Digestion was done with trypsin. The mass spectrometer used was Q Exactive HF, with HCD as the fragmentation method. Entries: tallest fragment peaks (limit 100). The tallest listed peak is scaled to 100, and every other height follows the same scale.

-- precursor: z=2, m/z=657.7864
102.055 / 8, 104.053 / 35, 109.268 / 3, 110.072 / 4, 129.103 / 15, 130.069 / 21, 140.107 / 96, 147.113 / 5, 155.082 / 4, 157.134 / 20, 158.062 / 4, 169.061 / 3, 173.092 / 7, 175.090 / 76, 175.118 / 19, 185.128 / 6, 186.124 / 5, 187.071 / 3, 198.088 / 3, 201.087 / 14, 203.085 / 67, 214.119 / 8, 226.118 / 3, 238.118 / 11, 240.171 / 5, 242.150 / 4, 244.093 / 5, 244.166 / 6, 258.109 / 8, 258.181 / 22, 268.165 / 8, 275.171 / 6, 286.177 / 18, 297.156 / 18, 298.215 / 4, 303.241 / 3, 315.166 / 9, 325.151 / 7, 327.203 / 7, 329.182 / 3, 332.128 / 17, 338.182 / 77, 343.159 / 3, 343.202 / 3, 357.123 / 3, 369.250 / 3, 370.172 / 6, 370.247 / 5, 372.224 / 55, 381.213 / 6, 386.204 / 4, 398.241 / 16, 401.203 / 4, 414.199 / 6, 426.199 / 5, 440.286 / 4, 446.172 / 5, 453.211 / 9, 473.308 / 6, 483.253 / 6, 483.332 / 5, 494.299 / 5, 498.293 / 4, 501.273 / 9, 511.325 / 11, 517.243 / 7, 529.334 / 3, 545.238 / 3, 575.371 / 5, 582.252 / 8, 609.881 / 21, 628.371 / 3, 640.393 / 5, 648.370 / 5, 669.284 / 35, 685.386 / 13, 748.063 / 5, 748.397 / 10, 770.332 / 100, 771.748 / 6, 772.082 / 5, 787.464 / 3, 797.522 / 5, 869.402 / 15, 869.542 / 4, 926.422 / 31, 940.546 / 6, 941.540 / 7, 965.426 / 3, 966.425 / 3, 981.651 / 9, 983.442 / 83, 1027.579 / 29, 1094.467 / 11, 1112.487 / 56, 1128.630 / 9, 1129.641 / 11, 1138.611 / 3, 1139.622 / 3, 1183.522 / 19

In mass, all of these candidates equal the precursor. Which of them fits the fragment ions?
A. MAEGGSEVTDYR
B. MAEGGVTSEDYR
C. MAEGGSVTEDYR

The answer is B. Compare the matched b and y ions: 11 for A, 15 for B and 12 for C.

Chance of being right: 99%
Assigned peaks: 770.332 = y6, 983.442 = y9, 338.182 = y2, 175.090 = a2, 203.085 = b2, 1112.487 = y10, 669.284 = y5, 104.053 = Imm-M, 926.422 = y8, 175.118 = y1, 1183.522 = y11, 332.128 = b3, 869.402 = y7, 201.087 = int(AE), 1094.467 = y10-18, 453.211 = y3, 315.166 = int(GGVT), 582.252 = y4, 102.055 = Imm-E, 258.109 = int(AEG), 214.119 = int(GGV), 517.243 = a6, 173.092 = int(AE-28), 446.172 = b5, 244.093 = int(EGG), 426.199 = y7-18(2+), 169.061 = int(EG-18), 343.159 = int(EGGV), 966.425 = y9-17, 545.238 = b6, 187.071 = int(EG), 965.426 = y9-18